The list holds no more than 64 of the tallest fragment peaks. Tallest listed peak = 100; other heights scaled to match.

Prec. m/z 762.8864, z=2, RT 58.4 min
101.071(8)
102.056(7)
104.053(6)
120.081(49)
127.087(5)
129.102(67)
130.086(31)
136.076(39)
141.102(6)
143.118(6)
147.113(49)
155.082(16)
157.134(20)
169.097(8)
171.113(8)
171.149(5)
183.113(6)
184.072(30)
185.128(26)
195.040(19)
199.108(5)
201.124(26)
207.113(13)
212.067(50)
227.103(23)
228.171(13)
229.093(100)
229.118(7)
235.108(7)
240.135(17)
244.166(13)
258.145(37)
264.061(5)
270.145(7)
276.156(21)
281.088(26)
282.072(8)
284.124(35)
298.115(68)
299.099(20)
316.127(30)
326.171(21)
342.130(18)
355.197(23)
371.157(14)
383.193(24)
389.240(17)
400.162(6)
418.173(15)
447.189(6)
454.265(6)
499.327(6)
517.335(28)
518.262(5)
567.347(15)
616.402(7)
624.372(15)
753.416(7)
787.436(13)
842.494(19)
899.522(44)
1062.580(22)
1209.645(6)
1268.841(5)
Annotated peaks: imm. E = 102.056 | imm. F = 120.081 | int GP-CO = 127.087 | y1-H2O = 129.102 | y1-NH3 = 130.086 | imm. Y = 136.076 | y1 = 147.113 | int GP = 155.082 | int PE-CO = 199.108 | int EV-CO = 201.124 | int SF-CO = 207.113 | b2-NH3 = 212.067 | int PE = 227.103 | int VK = 228.171 | b2 = 229.093 | int EV = 229.118 | int SF = 235.108 | y2-H2O = 258.145 | y2 = 276.156 | int GPE = 284.124 | b3-H2O = 298.115 | b3-NH3 = 299.099 | b3 = 316.127 | int PEV = 326.171 | int GPEV = 383.193 | y3 = 389.240 | int YGPE = 447.189 | int PEVK = 454.265 | y4-H2O = 499.327 | y4 = 517.335 | int PEVKI = 567.347 | y5 = 616.402 | y7 = 842.494 | y8 = 899.522 | y9 = 1062.580 | y10 = 1209.645
Best candidate: NNSFYGPEVKIEK
Estimated probability: 0.99
Formula: C69H105N17O22
Matched intensity: 73%
Bonds covered: 10 of 12
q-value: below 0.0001
From protein: Xanthine dehydrogenase/oxidase (Xdh, Q00519)
Taxon: Mus musculus
Precursor neutral mass: 1523.758 Da

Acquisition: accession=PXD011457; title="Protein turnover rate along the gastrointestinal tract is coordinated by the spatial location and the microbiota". In terms of species, the sample is from Mus musculus. Recorded for this sample: fraction: SAX fraction pH 11. Cleaved with trypsin. Frag. method: HCD.